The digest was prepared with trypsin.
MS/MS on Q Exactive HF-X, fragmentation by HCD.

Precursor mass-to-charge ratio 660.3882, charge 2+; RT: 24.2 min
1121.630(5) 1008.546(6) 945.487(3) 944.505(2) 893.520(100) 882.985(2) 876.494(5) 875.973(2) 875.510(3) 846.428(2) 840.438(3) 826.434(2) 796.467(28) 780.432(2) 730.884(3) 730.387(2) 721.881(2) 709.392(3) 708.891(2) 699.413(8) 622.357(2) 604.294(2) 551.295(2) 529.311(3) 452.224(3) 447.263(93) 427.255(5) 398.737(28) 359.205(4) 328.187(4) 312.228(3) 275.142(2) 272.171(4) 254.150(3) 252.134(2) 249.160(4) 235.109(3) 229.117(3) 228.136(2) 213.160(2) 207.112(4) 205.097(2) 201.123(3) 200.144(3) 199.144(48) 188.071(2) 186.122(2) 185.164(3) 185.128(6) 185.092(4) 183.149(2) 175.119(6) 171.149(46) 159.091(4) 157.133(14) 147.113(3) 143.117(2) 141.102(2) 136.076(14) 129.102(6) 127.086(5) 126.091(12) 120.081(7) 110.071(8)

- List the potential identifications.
  VVLDPPGLK(+42.01)SPR
Confidence: 99%
Also possible: nothing close

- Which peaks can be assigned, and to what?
  * 126.091 = K(ac)-NH3 immonium
* 143.117 = K(ac) immonium
* 171.149 = a2
* 175.119 = y1
* 185.092 = int SP
* 185.164 = int VL-CO
* 199.144 = b2
* 201.123 = int LD-CO
* 213.160 = int VL
* 229.117 = int LD
* 252.134 = int PPG
* 272.171 = y2
* 312.228 = b3
* 328.187 = int VLD
* 359.205 = y3
* 398.737 = y7²⁺
* 427.255 = b4
* 447.263 = y8²⁺
* 529.311 = y4
* 622.357 = int PPGLK(+42.01)S
* 699.413 = y6
* 796.467 = y7
* 875.510 = y8-H2O
* 876.494 = y8-NH3
* 893.520 = y8
* 1008.546 = y9
* 1121.630 = y10